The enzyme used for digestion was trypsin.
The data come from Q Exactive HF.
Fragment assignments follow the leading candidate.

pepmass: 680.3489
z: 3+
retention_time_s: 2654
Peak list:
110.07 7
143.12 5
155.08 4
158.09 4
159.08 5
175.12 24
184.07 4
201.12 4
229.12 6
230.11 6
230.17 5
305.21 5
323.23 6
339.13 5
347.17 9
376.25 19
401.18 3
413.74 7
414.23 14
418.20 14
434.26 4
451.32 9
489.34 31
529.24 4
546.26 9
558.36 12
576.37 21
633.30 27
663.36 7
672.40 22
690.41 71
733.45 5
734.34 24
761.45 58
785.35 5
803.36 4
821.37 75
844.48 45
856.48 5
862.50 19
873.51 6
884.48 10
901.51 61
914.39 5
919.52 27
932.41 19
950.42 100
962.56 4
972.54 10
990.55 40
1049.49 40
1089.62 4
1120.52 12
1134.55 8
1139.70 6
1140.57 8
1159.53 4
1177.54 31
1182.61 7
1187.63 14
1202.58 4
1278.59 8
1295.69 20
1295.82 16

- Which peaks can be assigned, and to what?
  158.09 y(1)-NH3 | 159.08 internal TG | 175.12 y(1) | 201.12 internal LS | 229.12 internal VE | 230.11 internal ATG | 305.21 whole tag | 347.17 y(3) | 376.25 b(1) | 401.18 y(4)-NH3 | 418.20 y(4) | 489.34 b(2) | 529.24 y(5)-NH3 | 546.26 y(5) | 558.36 b(3)-H2O | 576.37 b(3) | 633.30 y(6) | 672.40 b(4)-H2O | 690.41 b(4) | 733.45 a(5) | 734.34 y(7) | 761.45 b(5) | 803.36 y(8)-H2O | 821.37 y(8) | 844.48 b(6)-H2O | 862.50 b(6) | 901.51 b(7)-H2O | 919.52 b(7) | 932.41 y(9)-H2O | 950.42 y(9) | 962.56 a(8) | 972.54 b(8)-H2O | 990.55 b(8) | 1049.49 y(10) | 1089.62 b(9) | 1120.52 y(11) | 1159.53 y(12)-H2O | 1177.54 y(12) | 1278.59 y(13)

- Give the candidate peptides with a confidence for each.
  (tmtpro)-ALSNATGAVESTSQAGDR, high, 99%

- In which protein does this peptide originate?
  Protein kinase C and casein kinase substrate in neurons protein 1 (Pacsin1, Q9Z0W5), residues 324 to 341.

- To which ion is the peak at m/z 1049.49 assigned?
  The ion y(10) accounts for m/z 1049.49: the last 10 residues (VESTSQAGDR), charge 1+.

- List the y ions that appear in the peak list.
  y1, y3, y4, y5, y6, y7, y8, y9, y10, y11, y12 and y13.